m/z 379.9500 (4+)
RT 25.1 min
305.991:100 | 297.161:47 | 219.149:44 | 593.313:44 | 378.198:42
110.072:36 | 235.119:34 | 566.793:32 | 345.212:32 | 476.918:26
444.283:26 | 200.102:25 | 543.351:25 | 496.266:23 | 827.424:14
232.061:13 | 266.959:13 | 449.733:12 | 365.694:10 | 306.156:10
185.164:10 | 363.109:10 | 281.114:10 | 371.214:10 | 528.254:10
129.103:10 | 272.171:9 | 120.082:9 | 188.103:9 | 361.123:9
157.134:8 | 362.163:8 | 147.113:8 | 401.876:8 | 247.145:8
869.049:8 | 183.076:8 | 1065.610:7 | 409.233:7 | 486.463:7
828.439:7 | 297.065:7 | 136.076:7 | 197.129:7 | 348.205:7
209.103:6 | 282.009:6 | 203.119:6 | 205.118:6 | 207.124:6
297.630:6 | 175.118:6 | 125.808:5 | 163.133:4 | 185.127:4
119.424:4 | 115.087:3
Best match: AQLAPHAPHPSHPR with an M+1 precursor
Confidence: 75%
Next best: AQ(+0.98)LAPHAPHPSHPR, probability 10%
Organism: Homo sapiens
Precursor neutral mass: 1515.771 Da (M+1 peak)
Peak labels (first sequence): y5 2+ 297.161, y5 593.313, y10 3+ 378.198, H immonium 110.072, y10 2+ 566.793, b2 200.102, y4 496.266, y7 827.424, y8 2+ 449.733, y6 2+ 365.694, internal APH 306.156, y2 272.171, y11 3+ 401.876, b2-NH3 183.076, y3 409.233, y3 2+ 205.118, y1 175.118

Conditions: The origin of the sample is Homo sapiens. The digestion used trypsin. Fragmentation mode: HCD.